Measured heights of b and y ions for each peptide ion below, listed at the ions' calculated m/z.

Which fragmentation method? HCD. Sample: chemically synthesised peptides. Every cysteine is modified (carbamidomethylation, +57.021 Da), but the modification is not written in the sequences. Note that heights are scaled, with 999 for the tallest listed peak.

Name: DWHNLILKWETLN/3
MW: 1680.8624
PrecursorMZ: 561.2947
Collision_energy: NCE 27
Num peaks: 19
133.061 999 y1
246.145 80 y2
333.653 20 b5^2
347.193 10 y3
390.195 20 b6^2
439.172 80 b3
510.785 10 b8^2
553.215 80 b4
603.825 40 b9^2
662.314 10 y5
666.299 310 b5
668.346 110 b10^2
718.870 230 b11^2
775.412 160 b12^2
779.383 250 b6
790.409 40 y6
892.468 220 b7
903.493 90 y7
1020.562 30 b8

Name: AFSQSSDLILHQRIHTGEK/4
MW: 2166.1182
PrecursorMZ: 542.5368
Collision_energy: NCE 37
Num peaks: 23
147.113 440 y1
219.113 460 b2
276.155 50 y2
286.145 50 y5^2
306.145 50 b3
333.177 300 y3
369.200 40 y9^3
434.225 490 y4
484.767 160 y8^2
553.297 839 y9^2
571.283 230 y5
609.839 999 y10^2
621.334 70 y16^3
666.381 559 y11^2
684.367 80 y6
722.923 420 y12^2
780.436 410 y13^2
823.952 360 y14^2
840.469 150 y7
867.458 909 b15^2
968.527 270 y8
1105.586 410 y9
1218.670 240 y10

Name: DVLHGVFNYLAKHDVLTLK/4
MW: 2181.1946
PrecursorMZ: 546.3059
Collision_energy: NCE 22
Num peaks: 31
147.113 53 y1
215.103 240 b2
237.668 40 y4^2
361.245 40 y3
379.905 80 y10^3
384.706 93 b7^2
434.259 160 y11^3
441.727 133 b8^2
465.246 40 b4
472.273 160 y12^3
474.329 173 y4
477.293 53 y8^2
498.933 80 b13^3
512.811 453 y9^2
521.296 133 y13^3
523.259 173 b9^2
569.353 799 y10^2
570.298 93 b15^3
615.319 40 b11^2
619.012 293 y16^3
621.336 280 b6
641.676 67 b17^3
650.885 546 y11^2
656.707 999 y17^3
688.424 53 y6
707.906 346 y12^2
768.404 160 b7
781.440 133 y13^2
859.485 53 y15^2
882.447 373 b8
1045.510 107 b9

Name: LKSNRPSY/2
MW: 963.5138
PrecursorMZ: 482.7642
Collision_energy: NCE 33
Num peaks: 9
242.186 50 b2
366.166 40 y3
392.227 10 b7^2
426.222 240 y7^2
522.267 10 y4
599.362 10 b5
636.310 70 y5
723.342 999 y6
851.437 110 y7

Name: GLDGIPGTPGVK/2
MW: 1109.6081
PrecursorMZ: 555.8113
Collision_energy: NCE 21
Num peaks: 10
171.113 40 b2
286.140 60 b3
328.192 20 y7^2
343.161 120 b4
400.255 20 y4
456.245 340 b5
558.325 10 y6
655.377 999 y7
825.483 30 y9
940.510 40 y10

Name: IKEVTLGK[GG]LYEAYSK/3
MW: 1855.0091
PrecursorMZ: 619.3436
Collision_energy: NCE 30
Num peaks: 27
147.113 250 y1
234.145 270 y2
242.186 220 b2
371.229 140 b3
397.208 160 y3
437.221 50 y7^2
468.245 300 y4
470.297 80 b4
492.298 110 b8^2
548.840 70 b9^2
558.290 140 y8^2
571.345 110 b5
586.801 250 y9^2
597.288 420 y5
630.372 60 b10^2
643.343 110 y10^2
684.429 110 b6
693.867 250 y11^2
741.451 80 b7
743.401 130 y12^2
760.351 999 y6
807.922 330 y13^2
855.459 60 b14^2
871.970 420 y14^2
873.435 719 y7
983.588 140 b8
1172.595 270 y9

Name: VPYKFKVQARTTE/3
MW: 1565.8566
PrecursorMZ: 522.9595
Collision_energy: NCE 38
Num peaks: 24
148.060 130 y1
197.128 120 b2
249.108 50 y2
350.156 10 y3
360.192 10 b3
382.229 130 b6^2
402.714 10 y7^2
466.762 240 y8^2
488.287 20 b4
506.257 110 y4
531.311 40 b9^2
540.296 390 y9^2
577.294 460 y5
604.343 969 y10^2
635.355 10 b5
685.875 999 y11^2
705.353 859 y6
734.401 420 y12^2
763.450 40 b6
804.421 869 y7
932.516 609 y8
1079.584 759 y9
1207.679 100 y10
1370.743 20 y11